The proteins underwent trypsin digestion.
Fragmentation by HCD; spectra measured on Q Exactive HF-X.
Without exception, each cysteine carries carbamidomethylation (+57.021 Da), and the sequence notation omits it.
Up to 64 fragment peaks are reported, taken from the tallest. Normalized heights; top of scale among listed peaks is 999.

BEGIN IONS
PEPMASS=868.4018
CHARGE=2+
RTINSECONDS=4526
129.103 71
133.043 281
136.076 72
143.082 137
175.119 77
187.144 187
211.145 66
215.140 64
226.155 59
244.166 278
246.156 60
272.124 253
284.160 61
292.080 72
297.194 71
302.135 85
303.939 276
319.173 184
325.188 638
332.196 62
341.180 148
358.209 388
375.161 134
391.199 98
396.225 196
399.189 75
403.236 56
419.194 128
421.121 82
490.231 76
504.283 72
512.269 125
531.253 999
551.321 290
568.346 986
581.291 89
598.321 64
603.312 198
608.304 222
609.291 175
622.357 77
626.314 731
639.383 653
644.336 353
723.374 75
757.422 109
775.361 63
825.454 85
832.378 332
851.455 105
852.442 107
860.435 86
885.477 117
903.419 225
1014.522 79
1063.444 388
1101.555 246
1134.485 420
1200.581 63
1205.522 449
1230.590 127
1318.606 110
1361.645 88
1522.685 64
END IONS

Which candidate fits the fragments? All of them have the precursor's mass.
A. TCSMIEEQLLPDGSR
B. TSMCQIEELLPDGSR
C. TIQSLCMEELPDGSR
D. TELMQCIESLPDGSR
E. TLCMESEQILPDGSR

Choice E (TLCMESEQILPDGSR).

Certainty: 99%
Peak assignments: {"175.119": "y_1", "319.173": "y_3", "531.253": "y_5", "644.336": "y_6", "757.422": "y_7", "885.477": "y_8", "1014.522": "y_9", "1101.555": "y_10", "1230.590": "y_11", "1361.645": "y_12", "215.140": "b_2", "187.144": "a_2", "421.121": "internal-CME", "133.043": "imm C(cam)"}